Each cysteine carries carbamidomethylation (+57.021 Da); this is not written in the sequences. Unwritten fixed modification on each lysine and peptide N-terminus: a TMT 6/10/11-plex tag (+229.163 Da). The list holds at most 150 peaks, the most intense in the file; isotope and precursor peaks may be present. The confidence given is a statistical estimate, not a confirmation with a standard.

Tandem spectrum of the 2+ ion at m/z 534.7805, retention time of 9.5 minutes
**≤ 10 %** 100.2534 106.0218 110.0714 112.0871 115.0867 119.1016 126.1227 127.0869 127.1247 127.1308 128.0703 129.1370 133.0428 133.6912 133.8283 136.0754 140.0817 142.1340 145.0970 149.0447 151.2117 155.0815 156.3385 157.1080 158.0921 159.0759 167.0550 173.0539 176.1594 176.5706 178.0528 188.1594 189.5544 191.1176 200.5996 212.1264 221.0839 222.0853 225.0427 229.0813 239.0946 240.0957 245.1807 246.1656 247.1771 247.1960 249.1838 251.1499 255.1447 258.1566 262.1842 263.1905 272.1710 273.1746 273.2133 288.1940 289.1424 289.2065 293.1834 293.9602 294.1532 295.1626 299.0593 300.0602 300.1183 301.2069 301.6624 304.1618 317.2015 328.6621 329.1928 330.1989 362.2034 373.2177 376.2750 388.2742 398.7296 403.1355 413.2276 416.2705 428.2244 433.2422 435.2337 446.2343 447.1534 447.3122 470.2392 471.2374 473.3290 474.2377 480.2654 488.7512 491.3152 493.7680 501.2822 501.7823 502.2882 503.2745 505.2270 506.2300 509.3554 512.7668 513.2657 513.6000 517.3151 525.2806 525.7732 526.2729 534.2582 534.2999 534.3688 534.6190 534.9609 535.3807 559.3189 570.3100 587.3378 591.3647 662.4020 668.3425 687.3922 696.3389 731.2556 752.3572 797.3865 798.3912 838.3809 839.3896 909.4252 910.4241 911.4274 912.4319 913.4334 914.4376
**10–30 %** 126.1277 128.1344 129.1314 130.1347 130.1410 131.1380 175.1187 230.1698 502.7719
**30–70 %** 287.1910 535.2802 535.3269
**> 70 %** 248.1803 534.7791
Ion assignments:
- y1, 175.1187
- y2, 272.1710
- y3, 373.2177
- y6, 752.3572
- b1, 317.2015
- b2, 480.2654
- b4, 696.3389
- b5, 797.3865
- y1-H2O, 157.1080
- y1-NH3, 158.0921
- y2-NH3, 255.1447
- a1, 289.2065
- a4, 668.3425
- precursor-H2O²⁺, 525.7732
- precursor²⁺, 534.7791
- R-NH3 immonium, 112.0871
- Y immonium, 136.0754
- intact tag, 230.1698
- reporter, 126.1227
- reporter, 126.1277
- reporter, 127.1247
- reporter, 127.1308
- reporter, 128.1344
- reporter, 129.1314
- reporter, 129.1370
- reporter, 130.1347
- reporter, 130.1410
- reporter, 131.1380
- y2 isotope, 273.1746
- precursor-H2O²⁺ isotope, 526.2729
- precursor²⁺ isotope, 535.2802
- b5 isotope, 798.3912
Possible identities:
  SYSETPR 30%
  anything else 70%
Observed mass: 1067.546 Da

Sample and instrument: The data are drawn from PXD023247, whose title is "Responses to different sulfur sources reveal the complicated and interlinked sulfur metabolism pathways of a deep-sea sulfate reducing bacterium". Sample species: Oceanidesulfovibrio marinus. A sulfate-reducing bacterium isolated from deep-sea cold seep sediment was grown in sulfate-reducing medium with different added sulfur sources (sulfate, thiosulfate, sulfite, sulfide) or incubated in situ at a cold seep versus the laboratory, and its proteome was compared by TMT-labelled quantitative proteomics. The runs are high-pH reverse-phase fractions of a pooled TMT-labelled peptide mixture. Experimental condition: run type: fraction series; strain: CS1; material: cells. Protein digestion was performed with trypsin. MS instrument: Q Exactive Plus | fragmentation: HCD.